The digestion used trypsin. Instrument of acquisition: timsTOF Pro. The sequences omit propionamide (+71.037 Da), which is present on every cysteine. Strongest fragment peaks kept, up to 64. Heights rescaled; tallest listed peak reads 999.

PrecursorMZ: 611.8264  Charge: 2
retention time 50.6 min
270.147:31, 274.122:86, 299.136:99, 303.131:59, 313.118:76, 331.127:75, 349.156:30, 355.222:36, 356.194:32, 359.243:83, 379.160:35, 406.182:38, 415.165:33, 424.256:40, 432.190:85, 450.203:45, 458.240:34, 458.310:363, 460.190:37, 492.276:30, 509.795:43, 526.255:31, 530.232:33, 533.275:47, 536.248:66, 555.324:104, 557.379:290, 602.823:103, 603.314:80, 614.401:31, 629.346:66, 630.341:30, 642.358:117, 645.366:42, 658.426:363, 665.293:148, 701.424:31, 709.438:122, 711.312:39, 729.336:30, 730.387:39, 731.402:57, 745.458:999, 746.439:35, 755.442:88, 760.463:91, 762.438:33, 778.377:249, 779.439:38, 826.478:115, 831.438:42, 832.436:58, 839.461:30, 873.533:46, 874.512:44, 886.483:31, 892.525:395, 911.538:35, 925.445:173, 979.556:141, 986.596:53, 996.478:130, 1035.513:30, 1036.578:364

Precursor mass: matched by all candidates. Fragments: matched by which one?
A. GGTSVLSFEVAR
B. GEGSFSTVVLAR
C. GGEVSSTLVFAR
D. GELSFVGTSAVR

B fits best.

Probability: 99%
Labelled peaks: 745.458 y7, 892.525 y8, 1036.578 y10, 458.310 y4, 658.426 y6, 557.379 y5, 979.556 y9, 602.823 parent-H2O(2+), 359.243 y3, 603.314 parent-NH3(2+), 313.118 b4-H2O, 331.127 b4, 303.131 a4, 874.512 y8-H2O, 509.795 y10-H2O(2+), 460.190 b5-H2O, 379.160 int(GSFS)